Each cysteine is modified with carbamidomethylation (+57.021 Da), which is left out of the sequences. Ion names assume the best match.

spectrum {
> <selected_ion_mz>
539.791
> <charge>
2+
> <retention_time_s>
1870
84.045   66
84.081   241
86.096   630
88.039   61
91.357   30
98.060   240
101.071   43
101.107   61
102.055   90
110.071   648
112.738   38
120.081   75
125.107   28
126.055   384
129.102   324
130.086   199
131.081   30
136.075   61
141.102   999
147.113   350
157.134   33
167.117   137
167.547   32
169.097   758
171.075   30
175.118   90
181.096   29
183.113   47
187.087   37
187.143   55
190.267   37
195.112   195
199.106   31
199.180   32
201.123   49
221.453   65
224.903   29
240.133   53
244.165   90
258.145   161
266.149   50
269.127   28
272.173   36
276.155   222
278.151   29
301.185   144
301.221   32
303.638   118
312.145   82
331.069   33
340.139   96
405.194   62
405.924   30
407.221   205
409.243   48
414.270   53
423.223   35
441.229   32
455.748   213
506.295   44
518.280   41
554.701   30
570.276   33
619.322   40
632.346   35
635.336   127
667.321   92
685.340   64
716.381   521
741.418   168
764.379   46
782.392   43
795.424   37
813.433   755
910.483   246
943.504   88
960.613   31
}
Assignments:
147.11 y1 +K
276.16 y2 +E
405.19 y3 +E
518.28 y4 +I
619.32 y5 +T
716.38 y6 +P
813.43 y7 +P
407.22 y7++
910.48 y8 +P
455.75 y8++
169.10 b2 +PA
266.15 b3 +P
129.10 y1-H2O
130.09 y1-NH3
258.15 y2-H2O
795.42 y7-H2O
141.10 a2
167.12 internal PP-CO
181.10 internal PT-H2O
195.11 internal PP
199.11 internal PT
409.24 internal PPTI
506.30 internal PPPTI
570.28 internal PTIEE
635.34 internal PPPTIE
84.05 E-H2O immonium
84.08 K-NH3 immonium
86.10 L/I immonium
101.11 K immonium
102.06 E immonium
Putative peptide: PAPPPTIEEK
Match probability: 99%
Chemical formula: C49H79N11O16 | Monoisotopic mass: 1077.5706 Da | Bonds covered: 8 of 9 | Organism: Homo sapiens | Neutral mass: 1077.567 Da

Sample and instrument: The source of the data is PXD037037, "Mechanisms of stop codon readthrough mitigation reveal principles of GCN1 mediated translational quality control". The study's record names Caenorhabditis elegans and Homo sapiens. Proteins were digested with trypsin. The measurements used Q Exactive HF as the mass spectrometer and HCD for fragmentation.